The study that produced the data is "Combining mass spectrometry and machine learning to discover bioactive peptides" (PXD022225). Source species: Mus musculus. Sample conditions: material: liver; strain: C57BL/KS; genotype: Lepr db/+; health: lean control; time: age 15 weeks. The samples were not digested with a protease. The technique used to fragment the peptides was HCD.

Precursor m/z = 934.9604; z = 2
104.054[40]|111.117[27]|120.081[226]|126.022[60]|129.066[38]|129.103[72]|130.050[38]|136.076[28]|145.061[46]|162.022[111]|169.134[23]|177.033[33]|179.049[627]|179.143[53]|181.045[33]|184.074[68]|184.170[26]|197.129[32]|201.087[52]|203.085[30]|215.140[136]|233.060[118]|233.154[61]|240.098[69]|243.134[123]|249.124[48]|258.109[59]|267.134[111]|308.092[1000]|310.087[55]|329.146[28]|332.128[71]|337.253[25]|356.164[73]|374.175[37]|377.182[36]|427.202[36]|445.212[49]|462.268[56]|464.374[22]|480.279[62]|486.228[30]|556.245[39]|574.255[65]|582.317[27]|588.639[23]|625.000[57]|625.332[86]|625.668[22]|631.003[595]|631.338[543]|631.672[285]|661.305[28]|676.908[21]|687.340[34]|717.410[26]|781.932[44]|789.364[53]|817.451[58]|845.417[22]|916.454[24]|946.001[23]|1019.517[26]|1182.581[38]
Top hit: EIMAEIYKNGPVEGAFT (prob. 90%)
Modifications: none
Monoisotopic mass: 1867.9026 Da
Precursor mass error: +1.9 ppm
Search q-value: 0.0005
Protein: Cathepsin B (Ctsb, P10605)
Protein positions: 238-254
Protein's organism: Mus musculus
Peak identities:
104.054[40] = Imm-M|111.117[27] = unassigned|120.081[226] = Imm-F|126.022[60] = unassigned|129.066[38] = unassigned|129.103[72] = unassigned|130.050[38] = unassigned|136.076[28] = Imm-Y|145.061[46] = unassigned|162.022[111] = unassigned|169.134[23] = unassigned|177.033[33] = unassigned|179.049[627] = unassigned|179.143[53] = unassigned|181.045[33] = unassigned|184.074[68] = unassigned|184.170[26] = unassigned|197.129[32] = unassigned|201.087[52] = unassigned|203.085[30] = unassigned|215.140[136] = a2|233.060[118] = unassigned|233.154[61] = unassigned|240.098[69] = unassigned|243.134[123] = b2|249.124[48] = y2-18|258.109[59] = unassigned|267.134[111] = y2|308.092[1000] = unassigned|310.087[55] = unassigned|329.146[28] = unassigned|332.128[71] = unassigned|337.253[25] = unassigned|356.164[73] = b3-18|374.175[37] = b3|377.182[36] = y4-18|427.202[36] = b4-18|445.212[49] = b4|462.268[56] = unassigned|464.374[22] = unassigned|480.279[62] = unassigned|486.228[30] = unassigned|556.245[39] = b5-18|574.255[65] = b5|582.317[27] = unassigned|588.639[23] = unassigned|625.000[57] = unassigned|625.332[86] = unassigned|625.668[22] = unassigned|631.003[595] = unassigned|631.338[543] = unassigned|631.672[285] = unassigned|661.305[28] = unassigned|676.908[21] = unassigned|687.340[34] = b6|717.410[26] = unassigned|781.932[44] = unassigned|789.364[53] = unassigned|817.451[58] = unassigned|845.417[22] = unassigned|916.454[24] = unassigned|946.001[23] = unassigned|1019.517[26] = y10|1182.581[38] = y11